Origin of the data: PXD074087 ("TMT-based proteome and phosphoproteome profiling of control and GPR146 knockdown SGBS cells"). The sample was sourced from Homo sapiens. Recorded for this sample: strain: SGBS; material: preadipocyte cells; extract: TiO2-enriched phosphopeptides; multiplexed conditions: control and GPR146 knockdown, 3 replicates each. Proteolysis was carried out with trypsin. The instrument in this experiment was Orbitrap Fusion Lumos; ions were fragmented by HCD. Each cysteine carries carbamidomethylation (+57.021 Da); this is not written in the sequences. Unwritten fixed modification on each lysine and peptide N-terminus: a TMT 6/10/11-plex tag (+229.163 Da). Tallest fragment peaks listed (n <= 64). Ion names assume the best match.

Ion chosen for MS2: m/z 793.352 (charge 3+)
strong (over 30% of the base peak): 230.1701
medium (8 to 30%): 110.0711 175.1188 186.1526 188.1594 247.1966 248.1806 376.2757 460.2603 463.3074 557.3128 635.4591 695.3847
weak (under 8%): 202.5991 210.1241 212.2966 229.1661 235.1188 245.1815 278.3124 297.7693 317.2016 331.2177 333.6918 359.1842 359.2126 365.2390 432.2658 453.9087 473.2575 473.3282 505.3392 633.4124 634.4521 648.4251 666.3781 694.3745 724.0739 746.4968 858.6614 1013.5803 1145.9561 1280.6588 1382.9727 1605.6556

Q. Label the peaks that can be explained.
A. 376.2757 y1, 463.3074 y2, 633.4124 y4, 746.4968 y5, 331.2177 b1, 460.2603 b2, 557.3128 b3, 694.3745 b4, 365.2390 y5-17(2+), 432.2658 a2, 666.3781 a4, 110.0711 imm(H), 230.1701 whole tag

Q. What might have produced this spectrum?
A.
* TEPHDS[Phospho]DCS[Phospho]VDLGISK (very high)

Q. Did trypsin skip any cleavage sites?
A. No site was missed.